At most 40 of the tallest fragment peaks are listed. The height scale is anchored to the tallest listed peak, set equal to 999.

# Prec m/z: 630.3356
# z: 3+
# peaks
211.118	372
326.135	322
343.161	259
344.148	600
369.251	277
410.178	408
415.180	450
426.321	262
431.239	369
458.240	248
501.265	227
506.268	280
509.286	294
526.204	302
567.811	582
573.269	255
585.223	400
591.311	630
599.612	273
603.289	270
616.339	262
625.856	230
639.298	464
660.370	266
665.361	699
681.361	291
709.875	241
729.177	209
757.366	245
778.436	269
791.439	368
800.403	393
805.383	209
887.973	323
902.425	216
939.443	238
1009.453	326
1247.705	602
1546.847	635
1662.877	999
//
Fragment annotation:
326.135,b_3-NH3
343.161,b_3
344.148,internal DLD
567.811,y_9++
665.361,y_5
681.361,b_12++
778.436,y_6
1247.705,y_10
1546.847,y_13
Candidate: VQDLDALIDQIHMHLK
How sure: probable
Modifications: none; Formula: C83H137N23O25S; Intensity explained: 29%; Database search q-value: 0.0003; Taxon: Mus musculus

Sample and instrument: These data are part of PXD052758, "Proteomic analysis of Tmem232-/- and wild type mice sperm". Species sampled: Mus musculus. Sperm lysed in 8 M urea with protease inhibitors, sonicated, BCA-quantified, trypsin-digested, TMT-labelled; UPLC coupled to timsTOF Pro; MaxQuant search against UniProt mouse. The sample: material: sperm from caudal epididymis; time: 8 weeks old; multiplexed genotypes: Tmem232 knockout and wild type. Protease for the digest: trypsin. The peptides were measured on timsTOF Pro. Multiply charged fragments may be listed at their singly charged m/z, since the data were charge-deconvoluted.